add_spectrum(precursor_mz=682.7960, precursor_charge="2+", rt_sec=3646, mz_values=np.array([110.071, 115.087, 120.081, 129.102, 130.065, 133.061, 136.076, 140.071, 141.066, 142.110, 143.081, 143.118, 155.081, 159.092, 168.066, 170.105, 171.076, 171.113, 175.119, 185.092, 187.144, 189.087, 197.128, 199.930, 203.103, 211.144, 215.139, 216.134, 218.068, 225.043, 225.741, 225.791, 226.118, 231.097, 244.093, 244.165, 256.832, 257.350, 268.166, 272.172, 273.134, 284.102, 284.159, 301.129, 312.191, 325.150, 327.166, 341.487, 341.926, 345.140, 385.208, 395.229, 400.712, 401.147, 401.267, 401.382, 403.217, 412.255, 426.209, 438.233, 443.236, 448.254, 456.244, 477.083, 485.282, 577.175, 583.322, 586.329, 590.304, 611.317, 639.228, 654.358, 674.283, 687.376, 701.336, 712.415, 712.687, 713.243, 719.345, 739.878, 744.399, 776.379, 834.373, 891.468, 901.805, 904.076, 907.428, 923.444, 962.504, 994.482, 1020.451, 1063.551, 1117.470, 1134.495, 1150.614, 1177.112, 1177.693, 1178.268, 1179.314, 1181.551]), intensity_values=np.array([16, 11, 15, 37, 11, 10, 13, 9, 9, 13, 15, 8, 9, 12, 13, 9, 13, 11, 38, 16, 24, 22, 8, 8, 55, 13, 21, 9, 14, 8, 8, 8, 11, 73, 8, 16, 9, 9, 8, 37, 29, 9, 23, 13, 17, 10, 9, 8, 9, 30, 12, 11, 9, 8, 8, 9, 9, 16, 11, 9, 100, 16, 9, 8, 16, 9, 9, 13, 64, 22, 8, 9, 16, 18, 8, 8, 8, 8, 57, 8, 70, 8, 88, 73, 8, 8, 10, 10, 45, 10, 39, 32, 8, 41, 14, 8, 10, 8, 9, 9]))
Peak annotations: y1 175.119, y4 443.236, y5 590.304, y6 719.345, y7 834.373, y8 1020.451, y9 1134.495, b2 231.097, b3 345.140, y4-NH3 426.209, y6-H2O 701.336, y9-NH3 1117.470, a2 203.103, precursor-NH3^2+ 674.283, imm F 120.081, imm W 159.092
Peptide: TENWDEFPNGR
Probability: 99%
Alternative assignments: none found
Monoisotopic mass: 1363.5793 Da
Precursor mass error: -1.4 ppm
Cleavages seen: 7 of 10
Source protein: Methylenetetrahydrofolate reductase (A0A0F7SQL2)
Position in protein: 339-349
Protein's organism: Phaffia rhodozyma
Residues the ladder does not order: T1-E2, P8-G10
Likely also present: STLTAFGTTGGPVR, 2+, precursor 682.86. Ions: b2 189.087, b4 403.217, y5 485.282, y6 586.329, y7 687.376, y8 744.399, y9 891.468, y10 962.504, b11 994.482, y11 1063.551

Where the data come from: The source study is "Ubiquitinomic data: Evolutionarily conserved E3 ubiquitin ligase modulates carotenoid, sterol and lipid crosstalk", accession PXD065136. Sample source (organism): Phaffia rhodozyma. Sample details: strain: CBS 6938; material: cells; time: 12 h culture; extract: K-ε-GG ubiquitin remnant peptide enrichment. Digestion was done with trypsin. MS/MS on Q Exactive HF-X, fragmentation by HCD.